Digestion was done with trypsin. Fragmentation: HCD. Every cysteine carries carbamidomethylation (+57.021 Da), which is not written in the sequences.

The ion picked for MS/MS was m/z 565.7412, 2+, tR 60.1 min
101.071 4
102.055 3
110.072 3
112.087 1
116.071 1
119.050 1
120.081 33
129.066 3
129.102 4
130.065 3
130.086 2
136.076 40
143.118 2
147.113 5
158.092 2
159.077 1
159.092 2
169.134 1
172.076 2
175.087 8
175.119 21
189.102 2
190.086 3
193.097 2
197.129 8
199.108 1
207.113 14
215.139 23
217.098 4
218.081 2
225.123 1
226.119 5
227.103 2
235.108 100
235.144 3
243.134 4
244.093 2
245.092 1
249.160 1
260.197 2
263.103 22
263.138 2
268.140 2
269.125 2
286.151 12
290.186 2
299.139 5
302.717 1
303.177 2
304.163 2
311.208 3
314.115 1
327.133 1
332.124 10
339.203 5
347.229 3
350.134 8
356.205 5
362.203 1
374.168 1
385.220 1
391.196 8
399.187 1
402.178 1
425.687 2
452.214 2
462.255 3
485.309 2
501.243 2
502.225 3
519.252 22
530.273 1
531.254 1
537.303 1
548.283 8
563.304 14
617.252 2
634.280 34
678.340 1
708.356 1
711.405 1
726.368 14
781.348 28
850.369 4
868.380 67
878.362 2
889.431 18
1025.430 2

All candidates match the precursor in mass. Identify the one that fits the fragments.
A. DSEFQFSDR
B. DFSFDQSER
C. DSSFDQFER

B, i.e. DFSFDQSER. How many b and y ions match? 1 for A, 9 for B and 2 for C.

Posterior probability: 99%
Peak identities: 101.07 (immonium Q), 102.06 (immonium E), 112.09 (immonium R-NH3), 120.08 (immonium F), 158.09 (y1-NH3), 175.12 (y1), 235.11 (a2), 244.09 (int DQ), 245.09 (b2-H2O), 263.10 (b2), 286.15 (y2-H2O), 304.16 (y2), 332.12 (b3-H2O), 350.13 (b3), 374.17 (y3-NH3), 391.20 (y3), 425.69 (y7-H2O++), 501.24 (y4-H2O), 502.23 (y4-NH3), 519.25 (y4), 617.25 (y5-NH3), 634.28 (y5), 781.35 (y6), 850.37 (y7-H2O), 868.38 (y7)